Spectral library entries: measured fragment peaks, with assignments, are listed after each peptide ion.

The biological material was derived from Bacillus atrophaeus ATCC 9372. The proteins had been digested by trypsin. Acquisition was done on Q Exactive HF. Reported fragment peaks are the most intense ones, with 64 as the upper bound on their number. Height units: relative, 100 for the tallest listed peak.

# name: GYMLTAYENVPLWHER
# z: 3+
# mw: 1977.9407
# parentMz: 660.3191
  Product m/z Abundance (%)         label
=========================================
      136.076            46         Imm-Y
      145.097             2
      147.112             4
      159.113             3
      172.114             3
      175.119             5            y1
      193.097            36            a2
      197.128             3       int(VP)
      201.123             2
      207.112             4    int(AY-CO)
      215.138             2       int(LT)
      217.137            10    int(ML-CO)
      221.091            20            b2
      233.092             6
      235.107             3       int(AY)
      244.091             3       int(EN)
      245.132             4       int(ML)
      258.145             4
      261.087             5
      268.165             3
      278.113             6
      293.112             5       int(YE)
      304.163             4            y2
      307.110             9
      336.154             2      int(TAY)
      346.179             2      int(MLT)
      347.133             3
      352.131            13            b3
      373.172             5
      407.154             7      int(YEN)
      419.226             7          y6++
      441.219            10            y3
      506.216             3
      536.306             3
      541.262             2
      577.259             3
      619.289             3        b6-H2O
      627.299            11            y4
      671.828             3         y10++
      672.330             4 y10++ isotope
      673.360             4
      678.310             3
      707.352             3         y11++
      740.382             5            y5
      757.397             5
      757.894             9
      801.422             3
      820.407             4        y6-NH3
      837.436           100            y6
      850.955             3
      900.496             5
      901.485             3
      936.500             8            y7
     1011.535             3
     1028.544             4
     1029.554             5
     1050.548            12            y8
     1142.627             3
     1179.587            11            y9
     1257.648             3
     1342.658             7           y10
     1343.642             4
     1414.668             2
     1514.764             3
Probability: 0.99

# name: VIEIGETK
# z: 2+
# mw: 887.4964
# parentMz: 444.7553
  Product m/z Abundance (%)         label
=========================================
       70.066             6
       72.081            37         Imm-V
       73.047            12
       84.045             1     Imm-E-H2O
       84.081            10     Imm-K-NH3
       86.097            50       Imm-L/I
       91.058            20
      101.071             2
      102.055             2         Imm-E
      120.081             2
      129.102             5        y1-H2O
      136.076             2
      145.061             1
      147.113             4            y1
      148.059             2
      149.044            10
      157.134             3
      167.055            15
      169.134             2
      175.118             2
      185.164            62            a2
      187.071             5       int(GE)
      197.127             2
      199.180            11
      200.102             2
      201.087             2
      204.133             1
      213.159            17            b2
      215.138             4    int(IE-CO)
      219.097            14
      223.063             3
      225.042             6
      225.124             1   int(IE-H2O)
      227.174            11
      230.149             2        y2-H2O
      243.134             4       int(IE)
      245.912             2
      248.160            15            y2
      263.880             1
      270.108             2  int(GET-H2O)
      281.889             1
      288.118             2      int(GET)
      298.211             2
      300.153             1      int(EIG)
      324.986             3
      341.016            16
      342.201             3            b3
      342.997             4
      355.068             3
      359.027           100
      359.192             2        y3-H2O
      377.201             2            y3
      380.633             1
      389.251             4
      429.088             6
      429.194             2     int(EIGE)
      434.223            12            y4
      488.319             2
      512.238             1
      547.304            10            y5
      585.370             3
      658.336             6        y6-H2O
      676.349            22            y6
      789.440             2            y7
Probability: 0.99

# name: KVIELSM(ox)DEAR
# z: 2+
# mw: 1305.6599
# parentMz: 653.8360
  Product m/z Abundance (%)         label
=========================================
      129.102           100
      129.413             9
      174.673            10
      183.150             9
      183.679             7
      197.163            10
      199.018             7
      211.088             7
      228.170            13            b2
      246.155            16            y2
      257.384             7
      355.068            21
      375.196            10            y3
      377.587             9
      559.773             8
      621.835            25  prec-CH4SO++
      622.345            11
      724.290            19            y6
      773.377            13      y7-CH4SO
      837.375            18            y7
      861.426             9
      902.416            22      y8-CH4SO
      966.406            22            y8
     1015.500            38      y9-CH4SO
     1042.508             9
     1079.489            33            y9
     1114.556            13
Probability: 0.99

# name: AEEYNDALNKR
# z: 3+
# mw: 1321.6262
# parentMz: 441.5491
  Product m/z Abundance (%)         label
=========================================
      102.055            50         Imm-E
      110.071            14
      129.102            56
      130.086            13
      136.076            84         Imm-Y
      138.055            12
      147.112            14
      155.081            36
      173.092            99            a2
      175.119            37            y1
      201.087            44            b2
      216.134            16
      234.143            13
      247.107            25
      249.098            78
      265.118            37
      267.109            35
      278.113            12
      283.079            18
      303.466            12
      328.918            16
      346.934            14
      358.705            14          y6++
      376.705            11
      380.194            14
      389.144            21
      399.213            22
      404.148            12
      405.215            25
      408.220            60
      408.709            11
      409.193            14
      414.221            56
      414.716            11
      415.727            24          y7++
      417.214            18
      417.264            11
      422.837            11
      422.950            21
      423.225            62
      423.713            18
      431.721            18
      432.230           100
      487.420            11
      489.240            14
      497.259            27          y8++
      530.342            39            y4
      549.329            14
      552.776            37      y9-H2O++
      561.782            19          y9++
      567.341            20
      579.340            17
      597.355            54
      601.379            41            y5
      617.306            13
      617.793            14     y10-NH3++
      641.951            12
      642.357            28
      656.374            11
      716.402            47            y6
      813.422            16        y7-NH3
      830.445            61            y7
      925.459            13
      933.270            13
Probability: 0.99